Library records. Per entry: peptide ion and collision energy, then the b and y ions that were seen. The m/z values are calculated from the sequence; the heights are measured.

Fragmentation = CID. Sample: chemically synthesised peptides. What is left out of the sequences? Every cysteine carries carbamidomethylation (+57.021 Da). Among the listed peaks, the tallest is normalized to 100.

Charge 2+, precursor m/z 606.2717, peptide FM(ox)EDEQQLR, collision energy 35
175.119 2 y1
288.203 9 y2
295.111 21 b2
416.262 14 y3
424.154 10 b3
459.220 1 y7++
532.737 19 y8++
539.181 10 b4
544.320 19 y4
668.223 6 b5
673.363 16 y5
788.390 27 y6
796.282 5 b6
917.432 100 y7
924.340 5 b7
1037.424 8 b8
1064.468 2 y8

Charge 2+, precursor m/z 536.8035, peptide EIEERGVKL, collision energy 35
243.134 21 b2
260.197 45 y2
286.698 3 y5++
351.219 16 y6++
357.674 7 b6++
372.177 16 b3
407.209 3 b7++
416.287 38 y4
471.256 100 b8++
472.282 53 y8++
501.219 21 b4
572.388 33 y5
657.320 10 b5
701.430 31 y6
813.410 90 b7
830.473 50 y7
941.505 12 b8

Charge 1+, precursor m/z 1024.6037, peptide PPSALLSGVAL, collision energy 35
353.182 12 b4
466.266 22 b5
579.350 28 b6
666.382 11 b7
723.404 15 b8
743.466 1 y8
822.472 100 b9
893.509 80 b10
927.551 6 y10

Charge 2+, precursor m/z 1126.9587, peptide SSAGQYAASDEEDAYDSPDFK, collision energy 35
409.208 4 y3
431.188 4 b5
506.261 35 y4
593.293 52 y5
594.252 25 b6
658.270 2 y11++
665.289 11 b7
708.320 44 y6
736.326 15 b8
823.358 7 b9
871.383 44 y7
911.868 1 y16++
938.385 13 b10
942.420 34 y8
975.897 4 y17++
1004.408 13 y18++
1039.927 18 y19++
1057.447 32 y9
1067.428 9 b11
1083.443 4 y20++
1186.490 22 y10
1196.470 10 b12
1311.497 16 b13
1315.532 27 y11
1382.534 15 b14
1430.559 41 y12
1517.591 100 y13
1545.598 15 b15
1588.629 73 y14
1659.666 49 y15
1660.625 74 b16
1747.657 19 b17
1822.729 22 y16
1959.736 10 b19

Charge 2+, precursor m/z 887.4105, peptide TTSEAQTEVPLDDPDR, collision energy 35
387.199 6 y3
490.214 1 b5
502.226 5 y4
617.253 3 y5
618.273 3 b6
719.321 2 b7
730.337 2 y6
786.363 4 y14++
827.389 100 y7
848.363 9 b8
926.458 25 y8
947.432 31 b9
1055.500 11 y9
1156.548 16 y10
1157.568 4 b11
1272.595 4 b12
1284.607 5 y11
1355.644 4 y12
1387.622 3 b13

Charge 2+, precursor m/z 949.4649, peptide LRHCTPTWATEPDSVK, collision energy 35
333.213 6 y3
407.251 3 b3
526.758 9 b8++
545.293 56 y5
562.277 6 b9++
567.282 6 b4
612.801 6 b10++
615.804 9 y11++
666.328 6 y12++
668.330 38 b5
674.336 9 y6
677.322 6 b11++
746.343 3 y13++
775.383 16 y7
783.362 9 b13++
814.872 6 y14++
826.878 16 b14++
846.420 28 y8
866.430 6 b7
876.412 25 b15++
892.923 16 y15++
1032.500 9 y9
1052.509 16 b8
1123.547 28 b9
1224.594 6 b10
1230.600 12 y11
1331.648 6 y12
1353.637 100 b11
1565.717 34 b13
1628.737 16 y14

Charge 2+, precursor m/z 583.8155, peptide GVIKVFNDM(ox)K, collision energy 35
270.181 7 b3
294.148 59 y2
398.276 7 b4
409.175 7 y3
449.229 21 y7++
497.345 38 b5
505.771 52 y8++
523.218 14 y4
555.305 14 y9++
644.413 14 b6
670.286 59 y5
758.456 7 b7
769.355 76 y6
873.483 100 b8
897.450 28 y7
1010.534 7 y8
1020.518 7 b9

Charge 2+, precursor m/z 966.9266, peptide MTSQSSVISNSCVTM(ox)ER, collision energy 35
304.162 3 y2
448.186 2 b4
451.197 6 y3
535.218 3 b5
550.229 1 y9++
552.245 21 y4
606.771 2 y10++
622.250 3 b6
651.313 8 y5
721.319 13 b7
743.337 1 y13++
807.367 4 y14++
811.344 17 y6
834.403 21 b8
850.883 9 y15++
898.376 25 y7
901.406 5 y16++
921.435 6 b9
1012.419 21 y8
1035.478 9 b10
1099.451 100 y9
1122.510 6 b11
1212.535 72 y10
1282.540 2 b12
1311.603 14 y11
1381.609 11 b13
1398.635 13 y12
1482.656 4 b14
1485.667 8 y13
1629.692 3 b15
1758.734 6 b16